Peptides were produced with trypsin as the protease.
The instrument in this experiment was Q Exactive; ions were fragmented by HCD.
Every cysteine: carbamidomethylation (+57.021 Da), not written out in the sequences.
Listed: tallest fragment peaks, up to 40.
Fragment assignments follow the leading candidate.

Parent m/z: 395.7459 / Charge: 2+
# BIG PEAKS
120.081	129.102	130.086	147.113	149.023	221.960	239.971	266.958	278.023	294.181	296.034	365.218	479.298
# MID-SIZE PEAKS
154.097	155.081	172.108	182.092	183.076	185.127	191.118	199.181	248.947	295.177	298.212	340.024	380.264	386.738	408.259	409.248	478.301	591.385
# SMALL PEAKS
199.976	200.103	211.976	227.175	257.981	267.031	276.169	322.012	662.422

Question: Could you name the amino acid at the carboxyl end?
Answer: K (lysine).

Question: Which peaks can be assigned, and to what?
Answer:
120.081	F immonium
129.102	y1-H2O+
130.086	y1-NH3+
147.113	y1+
172.108	a2+
182.092	b2-H2O+
183.076	b2-NH3+
200.103	b2+
276.169	y2-H2O+
294.181	y2+
295.177	b3-H2O+
298.212	internal ALL
365.218	y3+
386.738	precursor-H2O++
408.259	b4-H2O+
409.248	b4-NH3+
478.301	y4+
479.298	b5-H2O+
591.385	y5+
662.422	y6+

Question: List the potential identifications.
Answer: QALLAFK (confidence 0.98)

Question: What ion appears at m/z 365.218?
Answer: The annotation at m/z 365.218 is y3+, which stands for the last 3 residues (AFK), charge 1+.